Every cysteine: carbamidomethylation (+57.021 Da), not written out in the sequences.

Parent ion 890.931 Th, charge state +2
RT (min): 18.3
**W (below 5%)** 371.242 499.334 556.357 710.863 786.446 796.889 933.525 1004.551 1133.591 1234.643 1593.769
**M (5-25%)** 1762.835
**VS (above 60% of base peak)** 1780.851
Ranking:
1. STGDWTEAFTEGKPVR	0.90
Modified residues: none
Elemental formula: C78H117N21O27
Calculated monoisotopic mass: 1779.8428 Da
Explained intensity: 93%
Bond coverage: 9 of 15
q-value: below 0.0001
Protein match: Reticulon-3 (Rtn3, Q9ES97)
Location: 387-402
Species: Mus musculus
Precursor neutral mass: 1779.847 Da
Order not shown by the fragments: S1-T2, G3-D4, A8-F9, T10-E11, P14-R16
Peak assignments:
y(3)	371.242
y(4)	499.334
y(5)	556.357
y(12) 2+	710.863
y(7)	786.446
y(14) 2+	796.889
y(9)	1004.551
y(10)	1133.591
y(11)	1234.643
precursor	1780.851

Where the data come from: Species of origin: Mus musculus. Camk2a+ excitatory neurons in mice were labelled in vivo with a cell-type-specific BONCAT tool (mutant PheRS expressed under Camk2a-Cre), brain regions were dissected, and labelled nascent proteins were enriched and analysed by LC-MS. These runs compare cortex from a BONCAT transgenic mouse with a wild-type background control to identify labelled neuronal proteins. Conditions of this sample: extract: BONCAT-labelled protein enrichment (DBCO beads). Peptides were generated by digestion with trypsin. Spectra were acquired on timsTOF Pro.